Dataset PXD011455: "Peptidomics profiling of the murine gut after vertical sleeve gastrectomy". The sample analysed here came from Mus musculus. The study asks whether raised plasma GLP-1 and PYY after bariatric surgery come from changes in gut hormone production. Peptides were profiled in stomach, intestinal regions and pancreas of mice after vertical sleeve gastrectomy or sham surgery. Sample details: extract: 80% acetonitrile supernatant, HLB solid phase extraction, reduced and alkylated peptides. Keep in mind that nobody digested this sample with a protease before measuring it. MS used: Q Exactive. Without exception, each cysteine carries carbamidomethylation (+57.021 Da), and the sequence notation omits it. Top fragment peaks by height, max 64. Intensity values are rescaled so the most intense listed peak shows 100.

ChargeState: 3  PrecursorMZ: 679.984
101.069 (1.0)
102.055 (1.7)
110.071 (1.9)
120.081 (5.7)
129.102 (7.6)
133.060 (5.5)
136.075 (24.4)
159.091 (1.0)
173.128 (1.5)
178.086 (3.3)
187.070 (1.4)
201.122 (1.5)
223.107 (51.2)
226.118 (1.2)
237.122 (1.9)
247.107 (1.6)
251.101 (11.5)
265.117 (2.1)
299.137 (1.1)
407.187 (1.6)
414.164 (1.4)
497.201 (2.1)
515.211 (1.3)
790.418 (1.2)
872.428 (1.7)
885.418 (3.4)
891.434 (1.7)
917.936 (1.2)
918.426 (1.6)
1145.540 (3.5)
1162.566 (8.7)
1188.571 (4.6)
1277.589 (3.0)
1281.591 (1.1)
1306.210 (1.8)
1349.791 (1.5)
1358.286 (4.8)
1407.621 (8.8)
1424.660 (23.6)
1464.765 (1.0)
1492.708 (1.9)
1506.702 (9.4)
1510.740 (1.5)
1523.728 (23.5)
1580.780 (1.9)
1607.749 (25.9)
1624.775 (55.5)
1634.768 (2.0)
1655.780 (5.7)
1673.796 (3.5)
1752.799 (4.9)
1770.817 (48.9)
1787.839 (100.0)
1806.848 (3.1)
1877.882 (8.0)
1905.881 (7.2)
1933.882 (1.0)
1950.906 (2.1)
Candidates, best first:
* SYYTVFDRDNNRVGFAN, 0.99
Elemental formula: C90H128N26O29; Calculated mass: 2036.9341 Da; From protein: Cathepsin D (Ctsd, P18242); Protein's organism: Mus musculus
Peak annotations:
y(15) 1787.839
y(14) 1624.775
a(2) 223.107
y(15)-NH3 1770.817
y(14)-NH3 1607.749
Imm-Y 136.075
y(12) 1424.660
y(13) 1523.728
b(2) 251.101
y(13)-NH3 1506.702
y(12)-NH3 1407.621
y(10) 1162.566
a(16) 1877.882
b(16) 1905.881
Imm-F 120.081
y(1) 133.060
y(10)-NH3 1145.540
y(15)-H2O²⁺ 885.418
y(11) 1277.589
b(4)-H2O 497.201
internal YT 265.117
y(16) 1950.906
internal YT-CO 237.122
y(8) 891.434
internal YT-H2O 247.107
internal TV-CO 173.128
internal TV 201.122
y(2)-NH3 187.070
b(3) 414.164
b(4) 515.211
y(16)-NH3 1933.882